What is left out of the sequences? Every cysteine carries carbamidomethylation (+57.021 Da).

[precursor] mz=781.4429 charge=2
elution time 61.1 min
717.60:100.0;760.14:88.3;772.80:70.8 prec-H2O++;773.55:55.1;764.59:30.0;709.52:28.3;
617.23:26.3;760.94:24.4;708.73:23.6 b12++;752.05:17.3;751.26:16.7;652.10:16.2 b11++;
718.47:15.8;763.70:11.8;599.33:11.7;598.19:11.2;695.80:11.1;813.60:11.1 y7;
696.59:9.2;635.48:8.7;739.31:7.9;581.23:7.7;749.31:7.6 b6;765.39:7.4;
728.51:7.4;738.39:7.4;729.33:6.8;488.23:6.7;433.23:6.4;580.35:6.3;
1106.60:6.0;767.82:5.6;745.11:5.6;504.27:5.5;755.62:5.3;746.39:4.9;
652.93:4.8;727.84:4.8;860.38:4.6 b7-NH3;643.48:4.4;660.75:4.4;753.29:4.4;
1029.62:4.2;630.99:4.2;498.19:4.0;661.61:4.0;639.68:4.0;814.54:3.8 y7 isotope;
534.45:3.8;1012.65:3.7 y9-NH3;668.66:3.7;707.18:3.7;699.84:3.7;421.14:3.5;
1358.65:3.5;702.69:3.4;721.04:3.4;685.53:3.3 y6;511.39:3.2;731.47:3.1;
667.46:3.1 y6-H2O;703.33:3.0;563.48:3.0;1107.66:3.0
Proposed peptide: [+43.0058]-GYLRSEQAVVRIK
Reliability: 0.65

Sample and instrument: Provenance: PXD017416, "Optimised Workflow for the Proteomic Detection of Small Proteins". Sample organism: Bacillus subtilis subsp. subtilis str. 168. Experimental condition: strain: 168 trp+; material: cells; extract: Lys-C digest; method: LTQ Orbitrap Elite, CID. Fragmentation method: CID. Expect fragment mass errors of up to 0.5 m/z.